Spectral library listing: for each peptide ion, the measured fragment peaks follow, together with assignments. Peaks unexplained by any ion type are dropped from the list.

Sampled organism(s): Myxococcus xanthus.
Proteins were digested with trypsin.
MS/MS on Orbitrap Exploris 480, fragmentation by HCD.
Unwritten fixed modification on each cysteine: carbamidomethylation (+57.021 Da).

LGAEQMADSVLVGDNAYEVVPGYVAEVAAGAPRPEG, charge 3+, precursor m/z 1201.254
[293.113] 6 "YE internal"
[302.136] 3 "y3"
[318.144] 6 "PGY internal"
[358.136] 3 "GDNA internal"
[417.212] 7 "VPGY internal"
[488.252] 3 "PGYVA internal"
[499.254] 3 "b5"
[555.289] 33 "y5"
[617.291] 11 "PGYVAE internal"
[626.327] 10 "y6"
[630.292] 3 "b6"
[683.347] 22 "y7"
[701.323] 4 "b7"
[754.384] 13 "y8"
[770.894] 18 "y16 2+"
[816.354] 7 "b8"
[825.418] 14 "y9"
[924.489] 9 "y10"
[984.443] 10 "b10-H2O"
[1002.456] 11 "b10"
[1053.532] 7 "y11"
[1097.534] 4 "b11-H2O"
[1115.540] 12 "b11"
[1124.565] 13 "y12"
[1196.595] 6 "b12-H2O"
[1214.604] 24 "b12"
[1223.639] 8 "y13"
[1386.659] 5 "b14"
[1443.714] 5 "y15"
[1540.776] 100 "y16"
[1571.735] 7 "b16"
[1639.853] 10 "y17"
[1738.914] 2 "y18"
[1863.842] 5 "b18"
[1867.958] 3 "y19"
[1962.908] 4 "b19"
[2061.999] 11 "b20"
Certainty: secure, 99%